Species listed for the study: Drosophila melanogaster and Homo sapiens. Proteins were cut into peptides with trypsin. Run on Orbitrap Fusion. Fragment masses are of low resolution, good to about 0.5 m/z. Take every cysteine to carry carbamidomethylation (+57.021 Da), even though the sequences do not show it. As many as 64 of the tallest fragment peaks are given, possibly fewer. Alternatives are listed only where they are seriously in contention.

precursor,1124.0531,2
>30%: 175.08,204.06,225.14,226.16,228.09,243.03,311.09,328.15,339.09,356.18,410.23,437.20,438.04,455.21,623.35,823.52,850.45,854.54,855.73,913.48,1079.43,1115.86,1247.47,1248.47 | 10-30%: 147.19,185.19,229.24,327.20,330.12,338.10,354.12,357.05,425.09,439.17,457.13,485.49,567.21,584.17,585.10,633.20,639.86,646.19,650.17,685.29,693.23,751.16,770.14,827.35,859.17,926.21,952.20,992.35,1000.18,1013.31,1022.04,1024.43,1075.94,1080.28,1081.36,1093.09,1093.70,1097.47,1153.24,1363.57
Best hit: QNIVETTVDPAPETESFIEK
How sure: firm, 99%
Molecular formula: C98H155N23O37 | Calculated mass: 2246.0954 Da | Mass error: -1.7 ppm | Share of listed intensity explained: 36% | Measured neutral mass: 2246.092 Da | Residues the ladder does not order: Q1-N2, T7-D9, P12-E15, S16-E19
Peak annotations:
y1: 147.19
b2-18: 225.14
b2: 243.03
a3: 328.15
b3-18: 338.10
b3-17: 339.09
b3: 356.18
b3 iso1: 357.05
b4-18: 437.20
b4: 455.21
b5-17: 567.21
b5: 584.17
y5: 623.35
b6: 685.29
y9: 1079.43
y9 iso1: 1080.28
b10: 1097.47
y11: 1247.47